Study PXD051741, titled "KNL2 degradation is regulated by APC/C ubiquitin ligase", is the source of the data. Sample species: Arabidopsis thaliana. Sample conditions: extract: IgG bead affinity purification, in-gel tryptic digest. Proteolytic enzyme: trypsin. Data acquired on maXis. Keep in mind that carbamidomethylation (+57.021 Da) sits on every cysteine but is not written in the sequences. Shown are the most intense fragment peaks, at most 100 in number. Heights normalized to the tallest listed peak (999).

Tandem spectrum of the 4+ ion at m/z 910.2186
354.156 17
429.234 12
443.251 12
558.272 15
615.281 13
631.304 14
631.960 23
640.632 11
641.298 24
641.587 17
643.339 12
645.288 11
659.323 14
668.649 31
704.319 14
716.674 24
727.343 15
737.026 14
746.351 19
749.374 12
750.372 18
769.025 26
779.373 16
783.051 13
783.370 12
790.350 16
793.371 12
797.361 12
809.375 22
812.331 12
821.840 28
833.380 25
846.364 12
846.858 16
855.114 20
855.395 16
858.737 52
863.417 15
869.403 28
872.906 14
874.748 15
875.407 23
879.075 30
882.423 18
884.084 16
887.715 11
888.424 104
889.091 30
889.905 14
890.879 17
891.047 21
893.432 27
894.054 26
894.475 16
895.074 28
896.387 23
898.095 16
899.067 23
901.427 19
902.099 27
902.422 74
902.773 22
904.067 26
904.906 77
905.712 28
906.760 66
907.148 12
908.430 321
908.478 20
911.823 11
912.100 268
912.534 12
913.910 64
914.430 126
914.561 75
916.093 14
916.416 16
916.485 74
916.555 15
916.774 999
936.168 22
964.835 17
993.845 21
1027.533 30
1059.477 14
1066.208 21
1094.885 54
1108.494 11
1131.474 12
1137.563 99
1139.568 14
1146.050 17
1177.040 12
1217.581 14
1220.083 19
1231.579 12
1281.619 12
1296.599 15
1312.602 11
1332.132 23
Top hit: LIESDTSSSASAIYTEKPITRPSLPASSASSATVGR (60%)
Observed mass: 3636.845 Da
Assigned peaks:
964.835 y29(3+)
993.845 y30(3+)
1027.533 y31(3+)
1094.885 y33(3+)
443.251 b4
558.272 b5
659.323 b6
746.351 b7
833.380 b8
902.422 b9-H2O
905.712 precursor-H2O(4+)